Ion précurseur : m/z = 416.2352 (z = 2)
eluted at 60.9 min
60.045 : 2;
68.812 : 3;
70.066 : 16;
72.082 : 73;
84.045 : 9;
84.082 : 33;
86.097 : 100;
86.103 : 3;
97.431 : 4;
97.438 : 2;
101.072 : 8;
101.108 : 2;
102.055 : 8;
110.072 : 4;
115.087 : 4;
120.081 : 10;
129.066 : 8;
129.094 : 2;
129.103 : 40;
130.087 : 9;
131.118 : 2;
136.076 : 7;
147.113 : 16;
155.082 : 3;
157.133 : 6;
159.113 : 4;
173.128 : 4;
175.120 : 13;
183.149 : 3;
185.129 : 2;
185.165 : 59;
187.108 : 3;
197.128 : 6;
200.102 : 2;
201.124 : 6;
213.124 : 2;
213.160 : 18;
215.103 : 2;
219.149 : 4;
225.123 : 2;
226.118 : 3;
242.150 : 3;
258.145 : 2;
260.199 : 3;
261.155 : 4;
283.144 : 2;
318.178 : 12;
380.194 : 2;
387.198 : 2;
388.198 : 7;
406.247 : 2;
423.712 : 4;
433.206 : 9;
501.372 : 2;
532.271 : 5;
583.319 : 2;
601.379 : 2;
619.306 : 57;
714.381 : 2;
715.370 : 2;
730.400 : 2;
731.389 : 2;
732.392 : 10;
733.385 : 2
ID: VLSVDGNK (0.99)
PTMs: none | Molecular formula: C35H62N10O13 | Calculated mass: 830.4498 Da | Matched intensity: 72% | Precursor neutral mass: 830.456 Da | Order taken from the database: none
Fragment assignments:
imm S: 60.045
imm V: 72.082
imm K-NH3: 84.082
imm L/I: 86.097
imm K: 101.108
y1-H2O: 129.103
y1-NH3: 130.087
y1: 147.113
int. SV-CO: 159.113
int. LS-CO: 173.128
a2: 185.165
int. SV: 187.108
int. LS: 201.124
b2: 213.160
int. VD: 215.103
y2: 261.155
y3: 318.178
y4: 433.206
y5: 532.271
y6: 619.306
y7-H2O: 714.381
y7-NH3: 715.370
y7: 732.392

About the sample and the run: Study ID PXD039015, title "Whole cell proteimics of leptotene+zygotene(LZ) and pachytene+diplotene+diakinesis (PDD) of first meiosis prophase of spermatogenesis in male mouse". Sampled organism(s): Mus musculus. Digestion protease: trypsin. Instrument: Q Exactive Plus, HCD.